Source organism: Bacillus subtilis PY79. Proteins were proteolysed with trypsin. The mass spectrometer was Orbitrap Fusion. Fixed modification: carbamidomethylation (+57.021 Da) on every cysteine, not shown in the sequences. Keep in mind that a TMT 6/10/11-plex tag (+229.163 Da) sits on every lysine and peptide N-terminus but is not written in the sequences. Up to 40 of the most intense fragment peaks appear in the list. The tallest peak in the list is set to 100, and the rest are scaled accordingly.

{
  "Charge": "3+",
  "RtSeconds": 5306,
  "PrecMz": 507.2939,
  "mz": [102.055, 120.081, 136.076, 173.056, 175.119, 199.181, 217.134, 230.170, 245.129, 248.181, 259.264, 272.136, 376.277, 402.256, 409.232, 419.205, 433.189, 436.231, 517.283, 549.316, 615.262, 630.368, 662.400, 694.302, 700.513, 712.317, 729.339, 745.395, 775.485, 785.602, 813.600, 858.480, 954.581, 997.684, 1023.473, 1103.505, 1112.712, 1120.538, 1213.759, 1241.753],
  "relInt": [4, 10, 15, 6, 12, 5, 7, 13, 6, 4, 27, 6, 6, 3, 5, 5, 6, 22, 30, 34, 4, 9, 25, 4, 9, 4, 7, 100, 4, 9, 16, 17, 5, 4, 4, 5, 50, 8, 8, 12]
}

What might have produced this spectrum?
TADLDILLFNR, probability 99%

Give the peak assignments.
175.12 = y_1; 436.23 = y_3; 549.32 = y_4; 662.40 = y_5; 775.49 = y_6; 402.26 = b_2; 517.28 = b_3; 630.37 = b_4; 745.40 = b_5; 858.48 = b_6; 272.14 = y_2-NH3; 419.21 = y_3-NH3; 120.08 = imm F; 230.17 = whole tag

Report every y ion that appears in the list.
y1, y3, y4, y5 and y6.

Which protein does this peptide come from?
2-amino-4-hydroxy-6-hydroxymethyldihydropteridine pyrophosphokinase (folK, P29252), residues 94 to 104.

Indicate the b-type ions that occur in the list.
b2, b3, b4, b5 and b6.